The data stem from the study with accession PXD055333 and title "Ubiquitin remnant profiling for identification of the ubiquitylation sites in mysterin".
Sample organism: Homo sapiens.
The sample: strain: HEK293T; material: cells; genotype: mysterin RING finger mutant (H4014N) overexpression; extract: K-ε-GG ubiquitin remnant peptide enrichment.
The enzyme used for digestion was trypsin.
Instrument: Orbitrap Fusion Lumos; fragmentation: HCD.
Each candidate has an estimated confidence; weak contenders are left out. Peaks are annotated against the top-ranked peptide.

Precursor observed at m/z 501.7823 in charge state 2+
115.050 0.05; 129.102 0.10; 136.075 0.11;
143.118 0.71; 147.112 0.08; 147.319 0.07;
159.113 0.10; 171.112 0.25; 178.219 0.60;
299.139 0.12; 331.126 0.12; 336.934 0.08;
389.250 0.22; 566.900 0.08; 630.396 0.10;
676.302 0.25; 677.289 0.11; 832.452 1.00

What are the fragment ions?
y6 832.452 | a2 143.118 | b2 171.112 | y2 389.250 | int(SDQ) 331.126 | y1-H2O 129.102 | y4 630.396 | y1 147.112

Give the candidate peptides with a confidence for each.
AVSDQLK[GG]K
Certainty: almost certain

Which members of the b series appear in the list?
b2.

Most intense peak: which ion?
The annotation at m/z 832.452 is y6, which stands for the last 6 residues (SDQLKK), charge 1+.

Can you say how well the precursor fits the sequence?
With a calculated m/z of 501.7826, the error comes to -0.5 ppm.

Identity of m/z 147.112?
mz=147.112; ion=y1; description=the last residue (K), charge 1+